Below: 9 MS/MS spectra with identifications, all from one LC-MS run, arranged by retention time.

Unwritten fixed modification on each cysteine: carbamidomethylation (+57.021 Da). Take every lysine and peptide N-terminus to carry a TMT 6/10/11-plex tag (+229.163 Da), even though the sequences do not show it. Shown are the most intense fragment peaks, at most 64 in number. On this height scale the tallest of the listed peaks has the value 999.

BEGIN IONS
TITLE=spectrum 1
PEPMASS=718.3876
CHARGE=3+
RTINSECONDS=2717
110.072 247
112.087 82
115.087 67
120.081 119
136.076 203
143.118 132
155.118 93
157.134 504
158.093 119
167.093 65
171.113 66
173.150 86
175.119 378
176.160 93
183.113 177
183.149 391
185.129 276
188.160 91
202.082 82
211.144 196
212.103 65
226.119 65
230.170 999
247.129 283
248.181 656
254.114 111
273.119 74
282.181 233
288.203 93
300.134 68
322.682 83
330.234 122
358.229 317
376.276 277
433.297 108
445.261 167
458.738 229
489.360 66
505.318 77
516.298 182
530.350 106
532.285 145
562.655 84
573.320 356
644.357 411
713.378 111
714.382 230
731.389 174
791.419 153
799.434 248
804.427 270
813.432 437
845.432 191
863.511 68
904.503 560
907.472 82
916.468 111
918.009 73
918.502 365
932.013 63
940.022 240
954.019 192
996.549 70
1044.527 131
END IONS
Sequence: QSAGASNAQLNRPTPIAID - 0.99
Peak labels:
| m/z | ion |
|---|---|
| 247.129 | y2+ |
| 996.549 | y9+ |
| 358.229 | b1+ |
| 445.261 | b2+ |
| 516.298 | b3+ |
| 573.320 | b4+ |
| 644.357 | b5+ |
| 731.389 | b6+ |
| 845.432 | b7+ |
| 916.468 | b8+ |
| 1044.527 | b9+ |
| 714.382 | b12++ |
| 813.432 | b14++ |
| 918.502 | b16++ |
| 954.019 | b17++ |
| 713.378 | b6-H2O+ |
| 804.427 | b14-H2O++ |
| 330.234 | a1+ |
| 273.119 | ASN internal |
| 282.181 | PIA internal |
| 112.087 | immonium R-NH3 |
| 230.170 | cleaved tag |

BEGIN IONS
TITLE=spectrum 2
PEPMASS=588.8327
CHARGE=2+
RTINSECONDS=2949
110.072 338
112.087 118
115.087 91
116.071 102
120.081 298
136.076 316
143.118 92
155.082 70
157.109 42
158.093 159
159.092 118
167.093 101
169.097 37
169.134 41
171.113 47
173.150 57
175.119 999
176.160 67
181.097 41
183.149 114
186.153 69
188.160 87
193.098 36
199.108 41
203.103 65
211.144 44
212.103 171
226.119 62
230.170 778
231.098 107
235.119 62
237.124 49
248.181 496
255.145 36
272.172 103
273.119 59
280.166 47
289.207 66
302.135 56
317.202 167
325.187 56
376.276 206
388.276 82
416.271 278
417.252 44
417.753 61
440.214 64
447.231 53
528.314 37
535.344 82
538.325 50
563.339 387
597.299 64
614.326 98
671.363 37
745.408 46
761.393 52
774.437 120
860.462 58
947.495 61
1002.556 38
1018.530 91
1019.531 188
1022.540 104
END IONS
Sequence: SVFPNLDR - 0.99
Peak labels:
| m/z | ion |
|---|---|
| 175.119 | y1+ |
| 614.326 | y5+ |
| 761.393 | y6+ |
| 860.462 | y7+ |
| 317.202 | b1+ |
| 416.271 | b2+ |
| 563.339 | b3+ |
| 774.437 | b5+ |
| 1002.556 | b7+ |
| 157.109 | y1-H2O+ |
| 158.093 | y1-NH3+ |
| 273.119 | y2-NH3+ |
| 597.299 | y5-NH3+ |
| 289.207 | a1+ |
| 388.276 | a2+ |
| 535.344 | a3+ |
| 325.187 | PNL internal |
| 440.214 | PNLD internal |
| 112.087 | immonium R-NH3 |
| 120.081 | immonium F |
| 230.170 | cleaved tag |

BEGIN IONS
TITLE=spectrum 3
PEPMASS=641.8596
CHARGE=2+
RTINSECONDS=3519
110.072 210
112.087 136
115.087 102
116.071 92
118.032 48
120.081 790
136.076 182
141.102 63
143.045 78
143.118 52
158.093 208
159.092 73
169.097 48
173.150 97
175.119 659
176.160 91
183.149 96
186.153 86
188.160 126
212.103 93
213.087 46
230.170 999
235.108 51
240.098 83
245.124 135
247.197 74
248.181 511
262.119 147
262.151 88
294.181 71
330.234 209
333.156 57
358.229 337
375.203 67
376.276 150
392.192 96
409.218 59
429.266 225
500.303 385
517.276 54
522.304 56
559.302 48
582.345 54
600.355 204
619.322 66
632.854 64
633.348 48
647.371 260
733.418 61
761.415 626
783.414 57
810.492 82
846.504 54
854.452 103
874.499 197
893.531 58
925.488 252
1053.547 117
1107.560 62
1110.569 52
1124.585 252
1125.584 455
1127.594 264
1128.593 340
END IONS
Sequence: QAAFNLFSR - 0.99
Peak labels:
| m/z | ion |
|---|---|
| 175.119 | y1+ |
| 262.151 | y2+ |
| 409.218 | y3+ |
| 522.304 | y4+ |
| 783.414 | y6+ |
| 854.452 | y7+ |
| 925.488 | y8+ |
| 358.229 | b1+ |
| 429.266 | b2+ |
| 500.303 | b3+ |
| 647.371 | b4+ |
| 761.415 | b5+ |
| 874.499 | b6+ |
| 158.093 | y1-NH3+ |
| 245.124 | y2-NH3+ |
| 392.192 | y3-NH3+ |
| 619.322 | y5-NH3+ |
| 330.234 | a1+ |
| 733.418 | a5+ |
| 846.504 | a6+ |
| 632.854 | parent-H2O++ |
| 633.348 | parent-NH3++ |
| 235.108 | FS internal |
| 262.119 | FN internal |
| 333.156 | AFN internal |
| 375.203 | FNL internal |
| 112.087 | immonium R-NH3 |
| 120.081 | immonium F |
| 230.170 | cleaved tag |

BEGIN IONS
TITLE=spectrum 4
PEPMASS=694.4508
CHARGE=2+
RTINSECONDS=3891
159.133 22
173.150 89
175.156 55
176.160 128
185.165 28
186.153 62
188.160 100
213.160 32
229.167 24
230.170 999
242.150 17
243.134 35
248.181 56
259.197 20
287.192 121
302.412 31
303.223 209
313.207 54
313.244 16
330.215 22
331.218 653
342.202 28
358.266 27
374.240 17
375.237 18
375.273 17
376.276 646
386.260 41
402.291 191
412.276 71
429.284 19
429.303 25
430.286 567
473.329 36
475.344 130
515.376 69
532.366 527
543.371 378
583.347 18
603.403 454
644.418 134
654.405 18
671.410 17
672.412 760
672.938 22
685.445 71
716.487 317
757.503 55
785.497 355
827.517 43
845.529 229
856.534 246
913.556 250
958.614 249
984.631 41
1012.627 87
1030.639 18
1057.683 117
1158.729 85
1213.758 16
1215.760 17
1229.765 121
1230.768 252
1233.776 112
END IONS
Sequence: TVLELAGVK - 0.99
Peak labels:
| m/z | ion |
|---|---|
| 376.276 | y1+ |
| 475.344 | y2+ |
| 532.366 | y3+ |
| 603.403 | y4+ |
| 716.487 | y5+ |
| 845.529 | y6+ |
| 958.614 | y7+ |
| 1057.683 | y8+ |
| 331.218 | b1+ |
| 430.286 | b2+ |
| 543.371 | b3+ |
| 672.412 | b4+ |
| 785.497 | b5+ |
| 856.534 | b6+ |
| 913.556 | b7+ |
| 1012.627 | b8+ |
| 358.266 | y1-H2O+ |
| 827.517 | y6-H2O+ |
| 412.276 | b2-H2O+ |
| 654.405 | b4-H2O+ |
| 303.223 | a1+ |
| 402.291 | a2+ |
| 515.376 | a3+ |
| 644.418 | a4+ |
| 757.503 | a5+ |
| 984.631 | a8+ |
| 685.445 | parent-H2O++ |
| 185.165 | VL-CO internal |
| 213.160 | VL internal |
| 242.150 | LAG internal |
| 243.134 | LE internal |
| 342.202 | VLE internal |
| 230.170 | cleaved tag |

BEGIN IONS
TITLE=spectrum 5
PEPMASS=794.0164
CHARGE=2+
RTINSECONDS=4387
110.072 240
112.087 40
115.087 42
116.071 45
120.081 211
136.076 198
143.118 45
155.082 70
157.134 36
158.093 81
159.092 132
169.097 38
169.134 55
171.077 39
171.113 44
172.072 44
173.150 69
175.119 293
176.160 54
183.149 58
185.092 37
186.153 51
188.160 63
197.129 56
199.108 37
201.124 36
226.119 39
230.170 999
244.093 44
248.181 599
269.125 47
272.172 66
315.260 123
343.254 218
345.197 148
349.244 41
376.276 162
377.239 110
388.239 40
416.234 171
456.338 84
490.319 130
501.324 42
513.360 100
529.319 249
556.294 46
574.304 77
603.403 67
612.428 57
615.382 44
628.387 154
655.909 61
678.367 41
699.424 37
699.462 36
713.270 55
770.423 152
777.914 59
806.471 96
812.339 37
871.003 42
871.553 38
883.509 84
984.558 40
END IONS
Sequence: LLGVSATLINK - 0.99
Peak labels:
| m/z | ion |
|---|---|
| 376.276 | y1+ |
| 490.319 | y2+ |
| 603.403 | y3+ |
| 343.254 | b1+ |
| 456.338 | b2+ |
| 513.360 | b3+ |
| 612.428 | b4+ |
| 699.462 | b5+ |
| 871.553 | b7+ |
| 315.260 | a1+ |
| 230.170 | cleaved tag |

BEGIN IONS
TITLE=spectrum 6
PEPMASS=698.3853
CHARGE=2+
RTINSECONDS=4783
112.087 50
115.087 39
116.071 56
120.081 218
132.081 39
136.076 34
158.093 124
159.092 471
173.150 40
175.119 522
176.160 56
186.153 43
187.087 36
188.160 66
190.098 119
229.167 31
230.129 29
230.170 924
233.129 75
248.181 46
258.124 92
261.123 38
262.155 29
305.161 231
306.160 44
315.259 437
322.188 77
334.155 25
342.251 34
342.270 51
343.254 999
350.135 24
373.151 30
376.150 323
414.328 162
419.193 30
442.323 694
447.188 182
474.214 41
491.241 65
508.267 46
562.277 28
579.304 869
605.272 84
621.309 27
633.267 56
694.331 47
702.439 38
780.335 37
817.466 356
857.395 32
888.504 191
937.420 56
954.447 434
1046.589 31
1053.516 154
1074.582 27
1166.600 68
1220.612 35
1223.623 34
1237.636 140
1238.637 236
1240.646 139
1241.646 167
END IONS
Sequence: LVPYDAWFR - 0.99
Peak labels:
| m/z | ion |
|---|---|
| 175.119 | y1+ |
| 322.188 | y2+ |
| 508.267 | y3+ |
| 579.304 | y4+ |
| 694.331 | y5+ |
| 857.395 | y6+ |
| 954.447 | y7+ |
| 1053.516 | y8+ |
| 343.254 | b1+ |
| 442.323 | b2+ |
| 702.439 | b4+ |
| 817.466 | b5+ |
| 888.504 | b6+ |
| 1074.582 | b7+ |
| 158.093 | y1-NH3+ |
| 305.161 | y2-NH3+ |
| 491.241 | y3-NH3+ |
| 562.277 | y4-NH3+ |
| 937.420 | y7-NH3+ |
| 315.259 | a1+ |
| 414.328 | a2+ |
| 1046.589 | a7+ |
| 230.129 | AW-CO internal |
| 233.129 | PY-CO internal |
| 258.124 | AW internal |
| 261.123 | PY internal |
| 306.160 | WF-CO internal |
| 334.155 | WF internal |
| 350.135 | YDA internal |
| 373.151 | DAW internal |
| 376.150 | PYD internal |
| 447.188 | PYDA internal |
| 633.267 | PYDAW internal |
| 780.335 | PYDAWF internal |
| 112.087 | immonium R-NH3 |
| 120.081 | immonium F |
| 136.076 | immonium Y |
| 159.092 | immonium W |
| 230.170 | cleaved tag |

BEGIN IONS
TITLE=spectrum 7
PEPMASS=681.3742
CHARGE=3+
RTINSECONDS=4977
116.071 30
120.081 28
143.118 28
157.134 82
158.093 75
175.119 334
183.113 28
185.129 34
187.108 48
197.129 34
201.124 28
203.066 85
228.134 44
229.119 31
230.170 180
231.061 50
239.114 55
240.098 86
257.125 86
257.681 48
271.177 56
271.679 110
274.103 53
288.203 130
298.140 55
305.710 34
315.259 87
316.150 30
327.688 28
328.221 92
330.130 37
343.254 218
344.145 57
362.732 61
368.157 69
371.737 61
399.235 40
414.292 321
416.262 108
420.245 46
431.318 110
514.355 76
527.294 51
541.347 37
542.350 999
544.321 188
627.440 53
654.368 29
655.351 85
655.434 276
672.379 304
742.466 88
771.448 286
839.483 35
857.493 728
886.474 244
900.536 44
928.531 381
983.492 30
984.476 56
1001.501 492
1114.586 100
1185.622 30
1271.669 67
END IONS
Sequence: IAQLSDAIDDVQQQLR - 0.99
Peak labels:
| m/z | ion |
|---|---|
| 175.119 | y1+ |
| 288.203 | y2+ |
| 416.262 | y3+ |
| 544.321 | y4+ |
| 672.379 | y5+ |
| 771.448 | y6+ |
| 886.474 | y7+ |
| 1001.501 | y8+ |
| 1114.586 | y9+ |
| 1185.622 | y10+ |
| 343.254 | b1+ |
| 414.292 | b2+ |
| 542.350 | b3+ |
| 655.434 | b4+ |
| 742.466 | b5+ |
| 857.493 | b6+ |
| 928.531 | b7+ |
| 1271.669 | b10+ |
| 158.093 | y1-NH3+ |
| 271.177 | y2-NH3+ |
| 399.235 | y3-NH3+ |
| 527.294 | y4-NH3+ |
| 655.351 | y5-NH3+ |
| 983.492 | y8-H2O+ |
| 984.476 | y8-NH3+ |
| 839.483 | b6-H2O+ |
| 315.259 | a1+ |
| 514.355 | a3+ |
| 627.440 | a4+ |
| 900.536 | a7+ |
| 157.134 | AI-CO internal |
| 183.113 | LS-H2O internal |
| 185.129 | AI internal |
| 201.124 | LS internal |
| 203.066 | SD internal |
| 228.134 | VQ internal |
| 229.119 | ID internal |
| 231.061 | DD internal |
| 257.125 | QQ internal |
| 274.103 | SDA internal |
| 298.140 | LSD-H2O internal |
| 316.150 | LSD internal |
| 330.130 | DDV internal |
| 344.145 | IDD internal |
| 230.170 | cleaved tag |

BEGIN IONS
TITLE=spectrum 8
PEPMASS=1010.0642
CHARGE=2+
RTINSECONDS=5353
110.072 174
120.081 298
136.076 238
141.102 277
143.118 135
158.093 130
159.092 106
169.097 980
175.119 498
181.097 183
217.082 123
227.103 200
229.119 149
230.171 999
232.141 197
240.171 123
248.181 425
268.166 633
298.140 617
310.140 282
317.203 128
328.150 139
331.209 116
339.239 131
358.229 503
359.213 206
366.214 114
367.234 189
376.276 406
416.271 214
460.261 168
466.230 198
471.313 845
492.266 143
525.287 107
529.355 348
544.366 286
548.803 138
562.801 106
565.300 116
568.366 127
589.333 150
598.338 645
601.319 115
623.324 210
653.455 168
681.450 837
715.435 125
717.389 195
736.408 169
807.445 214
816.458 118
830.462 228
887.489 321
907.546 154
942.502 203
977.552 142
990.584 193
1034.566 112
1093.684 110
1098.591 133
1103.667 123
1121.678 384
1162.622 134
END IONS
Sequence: QLPLPETIPAEPAVVES - 0.90
Peak labels:
| m/z | ion |
|---|---|
| 601.319 | y6+ |
| 358.229 | b1+ |
| 471.313 | b2+ |
| 568.366 | b3+ |
| 681.450 | b4+ |
| 907.546 | b6+ |
| 1121.678 | b8+ |
| 217.082 | y2-H2O+ |
| 990.584 | b7-H2O+ |
| 1103.667 | b8-H2O+ |
| 653.455 | a4+ |
| 1093.684 | a8+ |
| 268.166 | PAV internal |
| 298.140 | PAE internal |
| 310.140 | PET-H2O internal |
| 328.150 | PET internal |
| 367.234 | PAVV internal |
| 466.230 | PAEPA internal |
| 565.300 | PAEPAV internal |
| 230.171 | cleaved tag |
Looks chimeric with: ETYLALGVPGASVAEGVR [z=2] - y1+ 175.119, y3+ 331.209, b2+ 460.261, b3+ 623.324, y7+ 717.389, b4+ 736.408, b5+ 807.445, y10+ 942.502, b7+ 977.552, y12+ 1098.591

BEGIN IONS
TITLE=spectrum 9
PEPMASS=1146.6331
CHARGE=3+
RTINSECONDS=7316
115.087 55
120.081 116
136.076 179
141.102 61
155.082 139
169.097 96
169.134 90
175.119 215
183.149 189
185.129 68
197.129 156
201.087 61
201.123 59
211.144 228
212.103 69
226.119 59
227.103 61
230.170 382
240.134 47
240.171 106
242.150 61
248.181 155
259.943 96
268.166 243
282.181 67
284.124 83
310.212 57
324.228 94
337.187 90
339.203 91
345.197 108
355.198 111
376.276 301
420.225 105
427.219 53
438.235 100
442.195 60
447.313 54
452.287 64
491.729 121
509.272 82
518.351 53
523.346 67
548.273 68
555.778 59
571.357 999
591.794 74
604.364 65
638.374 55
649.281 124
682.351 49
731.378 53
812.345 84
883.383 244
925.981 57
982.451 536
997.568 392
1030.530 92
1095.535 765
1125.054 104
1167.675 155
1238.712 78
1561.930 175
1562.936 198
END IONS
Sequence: SGCDYAVLPGLSTALAAPLLAGIPITDPVLSR - 0.90
Peak labels:
| m/z | ion |
|---|---|
| 175.119 | y1+ |
| 571.357 | y5+ |
| 997.568 | y9+ |
| 1167.675 | y11+ |
| 1238.712 | y12+ |
| 1561.930 | y15+ |
| 649.281 | b4+ |
| 812.345 | b5+ |
| 883.383 | b6+ |
| 982.451 | b7+ |
| 1095.535 | b8+ |
| 141.102 | AP-CO internal |
| 155.082 | PG internal |
| 169.097 | AP internal |
| 169.134 | PV-CO internal |
| 183.149 | LP-CO internal |
| 185.129 | AL internal |
| 197.129 | PV internal |
| 201.123 | LS internal |
| 211.144 | LP internal |
| 240.134 | AAP internal |
| 242.150 | LAG internal |
| 268.166 | LPG internal |
| 282.181 | APL internal |
| 310.212 | VLP internal |
| 324.228 | PLL internal |
| 339.203 | AGIP internal |
| 355.198 | PGLS internal |
| 427.219 | PITD internal |
| 452.287 | PLLAG internal |
| 136.076 | immonium Y |
| 230.170 | cleaved tag |
| 1562.936 | y15+ M+1 |

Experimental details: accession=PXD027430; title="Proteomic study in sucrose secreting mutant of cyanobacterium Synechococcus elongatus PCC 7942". Material from Synechococcus elongatus PCC 7942 = FACHB-805 was analysed. Experimental condition: strain: PCC 7942. The enzyme used for digestion was trypsin. Measured on Q Exactive HF.